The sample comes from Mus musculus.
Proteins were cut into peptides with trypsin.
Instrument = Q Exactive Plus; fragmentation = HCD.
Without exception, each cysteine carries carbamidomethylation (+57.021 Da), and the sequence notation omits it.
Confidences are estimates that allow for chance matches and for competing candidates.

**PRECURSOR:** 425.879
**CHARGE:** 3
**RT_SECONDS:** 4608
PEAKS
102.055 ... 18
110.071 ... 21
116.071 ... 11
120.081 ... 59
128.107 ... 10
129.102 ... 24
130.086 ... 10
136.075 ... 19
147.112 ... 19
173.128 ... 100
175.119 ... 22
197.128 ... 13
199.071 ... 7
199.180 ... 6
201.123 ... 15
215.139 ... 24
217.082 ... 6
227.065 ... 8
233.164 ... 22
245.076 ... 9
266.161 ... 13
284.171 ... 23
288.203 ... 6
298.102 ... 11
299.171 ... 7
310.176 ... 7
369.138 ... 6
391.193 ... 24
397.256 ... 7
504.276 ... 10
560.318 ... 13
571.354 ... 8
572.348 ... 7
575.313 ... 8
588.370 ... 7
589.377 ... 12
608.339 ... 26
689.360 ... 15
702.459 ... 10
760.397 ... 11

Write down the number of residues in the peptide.
A total of 11 residues.

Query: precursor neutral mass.
It comes to 1274.615 Da, via (m/z − 1.00728) × 3.

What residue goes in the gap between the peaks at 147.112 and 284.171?
It works out to 137.059, which fits histidine (H) (residue mass 137.059).

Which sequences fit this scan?
SLEDAAEYIHK
Conf.: confident

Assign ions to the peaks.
[(102.055, "immonium E"), (110.071, "immonium H"), (129.102, "y1-H2O"), (130.086, "y1-NH3"), (136.075, "immonium Y"), (147.112, "y1"), (173.128, "a2"), (201.123, "b2"), (266.161, "y2-H2O"), (284.171, "y2"), (397.256, "y3"), (560.318, "y4"), (689.360, "y5"), (760.397, "y6")]

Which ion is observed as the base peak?
The ion a2 accounts for m/z 173.128: the first 2 residues (SL), charge 1+, minus CO.